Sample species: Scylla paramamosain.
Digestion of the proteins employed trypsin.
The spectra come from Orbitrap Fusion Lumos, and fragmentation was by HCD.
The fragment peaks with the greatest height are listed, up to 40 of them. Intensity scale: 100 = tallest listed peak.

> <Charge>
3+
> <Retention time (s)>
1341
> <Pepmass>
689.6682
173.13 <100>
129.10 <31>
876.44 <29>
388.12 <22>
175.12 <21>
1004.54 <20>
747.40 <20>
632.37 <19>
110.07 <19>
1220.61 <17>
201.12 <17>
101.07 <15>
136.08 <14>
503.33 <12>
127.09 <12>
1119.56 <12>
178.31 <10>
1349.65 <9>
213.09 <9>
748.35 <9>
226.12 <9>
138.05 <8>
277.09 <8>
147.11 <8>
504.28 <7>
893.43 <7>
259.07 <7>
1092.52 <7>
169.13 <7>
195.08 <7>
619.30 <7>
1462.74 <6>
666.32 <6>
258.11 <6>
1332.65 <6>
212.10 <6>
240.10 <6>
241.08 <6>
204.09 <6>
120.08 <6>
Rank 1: SLQEM(ox)IETDKEDESLRK
Chance of being right: 99%
Mods: oxidation on M5
Theoretical neutral mass: 2065.9838 Da
Mass error: -0.5 ppm
Backbone bonds with an ion: 11 of 16
Protein: Rho GDP-dissociation inhibitor 3 (O3P69_002348, A0AAW0V6U8)
Location: 52-68
Order not shown by the fragments: S1-L2, Q3-M5, S14-R16
Peak labels: 147.11 is y1, 503.33 is y4, 632.37 is y5, 747.40 is y6, 876.44 is y7, 1004.54 is y8, 1119.56 is y9, 1220.61 is y10, 1349.65 is y11, 1462.74 is y12, 201.12 is b2, 129.10 is y1-H2O, 666.32 is y11-H2O++, 173.13 is a2, 240.10 is internal-QE-H2O, 258.11 is internal-QE, 259.07 is internal-EM(ox)-H2O, 277.09 is internal-EM(ox), 101.07 is imm. Q